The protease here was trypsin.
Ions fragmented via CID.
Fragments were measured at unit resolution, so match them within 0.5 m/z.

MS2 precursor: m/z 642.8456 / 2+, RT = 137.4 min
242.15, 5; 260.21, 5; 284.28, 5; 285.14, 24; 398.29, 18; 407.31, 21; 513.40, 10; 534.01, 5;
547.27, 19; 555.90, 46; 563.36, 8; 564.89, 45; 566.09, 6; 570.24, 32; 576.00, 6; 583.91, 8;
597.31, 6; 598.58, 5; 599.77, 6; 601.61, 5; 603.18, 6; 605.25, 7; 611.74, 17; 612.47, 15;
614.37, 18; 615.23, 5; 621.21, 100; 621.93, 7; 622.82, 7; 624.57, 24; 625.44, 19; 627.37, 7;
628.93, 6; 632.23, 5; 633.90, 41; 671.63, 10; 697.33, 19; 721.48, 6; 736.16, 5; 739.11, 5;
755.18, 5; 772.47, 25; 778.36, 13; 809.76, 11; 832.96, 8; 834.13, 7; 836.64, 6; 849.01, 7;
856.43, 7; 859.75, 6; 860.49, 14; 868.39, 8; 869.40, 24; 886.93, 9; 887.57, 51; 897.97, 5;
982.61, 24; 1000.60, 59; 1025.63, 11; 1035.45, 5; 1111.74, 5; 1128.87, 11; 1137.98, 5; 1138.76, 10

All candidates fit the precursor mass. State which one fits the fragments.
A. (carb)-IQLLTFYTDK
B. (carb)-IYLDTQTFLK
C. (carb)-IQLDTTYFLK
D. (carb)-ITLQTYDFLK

Candidate C. b and y ions matched: 8 for A, 6 for B, 15 for C and 6 for D.

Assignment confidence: good, 90%
What each peak is: 260.21 = y2, 407.31 = y3, 570.24 = y4, 772.47 = y6, 887.57 = y7, 1000.60 = y8, 564.89 = y9²⁺, 285.14 = b2, 398.29 = b3, 513.40 = b4, 614.37 = b5, 1025.63 = b8, 1138.76 = b9, 242.15 = y2-H2O, 869.40 = y7-H2O, 982.61 = y8-H2O, 555.90 = y9-H2O²⁺, 597.31 = b5-NH3, 697.33 = b6-H2O, 860.49 = b7-H2O, 633.90 = prec-H2O²⁺, 615.23 = b5 isotope